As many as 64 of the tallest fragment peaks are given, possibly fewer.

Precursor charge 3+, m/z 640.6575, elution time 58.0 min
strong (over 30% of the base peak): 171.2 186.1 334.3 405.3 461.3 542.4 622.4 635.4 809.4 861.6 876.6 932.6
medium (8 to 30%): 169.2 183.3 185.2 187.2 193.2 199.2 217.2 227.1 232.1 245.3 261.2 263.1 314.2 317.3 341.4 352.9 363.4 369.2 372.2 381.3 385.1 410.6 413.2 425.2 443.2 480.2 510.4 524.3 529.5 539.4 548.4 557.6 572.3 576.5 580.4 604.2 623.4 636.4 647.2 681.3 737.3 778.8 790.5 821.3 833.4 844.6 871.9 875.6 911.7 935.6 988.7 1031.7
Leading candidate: VAYLEGQQVAGYVHSNGK
Confidence: 0.99
Modified residues: none | Molecular formula: C85H130N24O27 | Monoisotopic mass: 1918.9537 Da | Mass error: -1.6 ppm | Explained intensity: 29% | Bonds covered: 8 of 17 | Source protein: Elongation factor Ts (tsf, Q9RU80) | Taxon: Deinococcus radiodurans | Neutral mass: 1918.951 Da
Explained peaks:
* 171.2 = b2+
* 932.6 = y9+
* 861.6 = y8+
* 542.4 = y5+
* 334.3 = b3+
* 405.3 = y4+
* 524.3 = y5-H2O+
* 875.6 = y16++
* 548.4 = a5+
* 576.5 = b5+
* 988.7 = b9+
* 580.4 = y11++

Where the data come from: Enzymatic digestion was performed using trypsin. Fragmentation method: HCD. The fragment scans are low resolution (about ±0.5 m/z).